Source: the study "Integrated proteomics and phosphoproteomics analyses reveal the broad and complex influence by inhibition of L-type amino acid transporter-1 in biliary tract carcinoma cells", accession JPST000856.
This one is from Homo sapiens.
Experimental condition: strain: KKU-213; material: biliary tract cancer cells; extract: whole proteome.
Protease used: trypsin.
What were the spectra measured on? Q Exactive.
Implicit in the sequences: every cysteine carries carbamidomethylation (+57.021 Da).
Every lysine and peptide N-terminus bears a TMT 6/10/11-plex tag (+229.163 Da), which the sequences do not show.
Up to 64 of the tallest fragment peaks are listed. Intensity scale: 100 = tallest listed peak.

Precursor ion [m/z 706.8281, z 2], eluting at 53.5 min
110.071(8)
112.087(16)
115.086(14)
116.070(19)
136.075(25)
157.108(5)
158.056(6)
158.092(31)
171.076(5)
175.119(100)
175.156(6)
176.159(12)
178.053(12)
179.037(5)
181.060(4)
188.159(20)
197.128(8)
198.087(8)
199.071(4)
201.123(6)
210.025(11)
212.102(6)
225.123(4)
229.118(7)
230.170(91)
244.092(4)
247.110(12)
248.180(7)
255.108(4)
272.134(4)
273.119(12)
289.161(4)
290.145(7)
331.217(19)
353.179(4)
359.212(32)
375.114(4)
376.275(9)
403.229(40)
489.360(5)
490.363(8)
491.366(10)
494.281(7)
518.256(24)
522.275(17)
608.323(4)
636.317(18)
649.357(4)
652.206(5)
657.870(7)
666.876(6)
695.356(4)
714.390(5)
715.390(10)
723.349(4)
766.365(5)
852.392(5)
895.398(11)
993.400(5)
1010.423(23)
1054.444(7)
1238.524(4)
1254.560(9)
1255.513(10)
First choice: EYNSGDDLDR
ID confidence: 0.99
Close rivals: none
Error: -0.1 ppm
Intensity explained: 65%
Bonds covered: 8 of 9
Source protein: Phosphatidylinositol 4,5-bisphosphate 3-kinase catalytic subunit beta isoform (PIK3CB, P42338)
Position in protein: 887-896
Neutral mass: 1411.642 Da
Order taken from the database: G5-D6
Interpreted peaks:
110.071(8) (?)
112.087(16) (imm R-NH3)
115.086(14) (?)
116.070(19) (?)
136.075(25) (imm Y)
157.108(5) (y1-H2O)
158.056(6) (?)
158.092(31) (y1-NH3)
171.076(5) (?)
175.119(100) (y1)
175.156(6) (?)
176.159(12) (?)
178.053(12) (?)
179.037(5) (?)
181.060(4) (?)
188.159(20) (?)
197.128(8) (?)
198.087(8) (?)
199.071(4) (?)
201.123(6) (internal-DL-CO)
210.025(11) (?)
212.102(6) (?)
225.123(4) (?)
229.118(7) (internal-DL)
230.170(91) (cleaved tag)
244.092(4) (?)
247.110(12) (?)
248.180(7) (?)
255.108(4) (?)
272.134(4) (y2-H2O)
273.119(12) (y2-NH3)
289.161(4) (?)
290.145(7) (y2)
331.217(19) (a1)
353.179(4) (?)
359.212(32) (b1)
375.114(4) (internal-SGDD)
376.275(9) (?)
403.229(40) (y3)
489.360(5) (?)
490.363(8) (?)
491.366(10) (?)
494.281(7) (a2)
518.256(24) (y4)
522.275(17) (b2)
608.323(4) (a3)
636.317(18) (b3)
649.357(4) (?)
652.206(5) (?)
657.870(7) (?)
666.876(6) (?)
695.356(4) (a4)
714.390(5) (?)
715.390(10) (?)
723.349(4) (b4)
766.365(5) (?)
852.392(5) (?)
895.398(11) (b6)
993.400(5) (b7-NH3)
1010.423(23) (b7)
1054.444(7) (y9)
1238.524(4) (b9)
1254.560(9) (?)
1255.513(10) (?)